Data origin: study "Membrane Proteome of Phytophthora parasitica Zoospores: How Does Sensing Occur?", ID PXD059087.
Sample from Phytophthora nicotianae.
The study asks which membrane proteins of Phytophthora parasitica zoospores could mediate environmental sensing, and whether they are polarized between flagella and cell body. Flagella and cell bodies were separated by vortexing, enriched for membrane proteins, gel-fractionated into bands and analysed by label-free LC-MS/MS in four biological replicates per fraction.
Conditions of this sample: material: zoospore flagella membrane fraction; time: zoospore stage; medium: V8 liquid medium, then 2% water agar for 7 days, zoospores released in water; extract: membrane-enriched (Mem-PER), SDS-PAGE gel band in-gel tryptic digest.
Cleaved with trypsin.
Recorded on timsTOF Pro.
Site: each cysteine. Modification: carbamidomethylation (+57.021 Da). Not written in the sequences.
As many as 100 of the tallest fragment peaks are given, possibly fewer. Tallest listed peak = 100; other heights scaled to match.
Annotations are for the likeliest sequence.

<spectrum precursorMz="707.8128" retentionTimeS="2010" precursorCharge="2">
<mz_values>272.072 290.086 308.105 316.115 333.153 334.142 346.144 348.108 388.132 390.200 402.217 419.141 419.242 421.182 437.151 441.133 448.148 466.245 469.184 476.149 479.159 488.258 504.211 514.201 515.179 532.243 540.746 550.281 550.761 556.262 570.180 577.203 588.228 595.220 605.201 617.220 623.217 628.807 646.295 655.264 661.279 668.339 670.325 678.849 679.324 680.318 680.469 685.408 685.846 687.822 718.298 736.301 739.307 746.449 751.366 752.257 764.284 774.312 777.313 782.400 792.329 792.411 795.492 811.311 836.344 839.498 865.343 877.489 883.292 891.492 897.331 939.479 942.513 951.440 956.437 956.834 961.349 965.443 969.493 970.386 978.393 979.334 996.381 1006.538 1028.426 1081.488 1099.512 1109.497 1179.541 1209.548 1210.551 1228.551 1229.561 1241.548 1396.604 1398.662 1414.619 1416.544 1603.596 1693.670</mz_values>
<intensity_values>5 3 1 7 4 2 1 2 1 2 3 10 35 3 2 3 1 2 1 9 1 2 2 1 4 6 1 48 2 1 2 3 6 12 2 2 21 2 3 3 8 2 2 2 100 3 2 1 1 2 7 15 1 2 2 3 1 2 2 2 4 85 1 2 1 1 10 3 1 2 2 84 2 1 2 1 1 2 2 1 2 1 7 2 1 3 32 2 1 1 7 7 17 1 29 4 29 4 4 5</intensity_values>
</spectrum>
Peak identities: 308.105 (internal CF), 316.115 (b3), 402.217 (y3-NH3), 419.141 (internal ECF-H2O), 419.242 (y3), 437.151 (internal ECF), 448.148 (a4), 476.149 (b4), 550.281 (y4), 595.220 (a5), 605.201 (b5-H2O), 623.217 (b5), 679.324 (y5), 736.301 (b6), 792.411 (y6), 865.343 (b7), 939.479 (y7), 996.381 (b8), 1099.512 (y8), 1210.551 (y9-H2O), 1228.551 (y9), 1414.619 (parent)
Proposed peptide: GEECFIEMPFR
Est. probability: 99%
Modified residues: only the fixed ones; Elemental formula: C62H91N15O19S2; Precursor error: +3.8 ppm; Bonds covered: 7 of 10; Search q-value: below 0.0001; Neutral mass: 1413.611 Da; Residues whose order the peaks leave open: G1-E2, P9-R11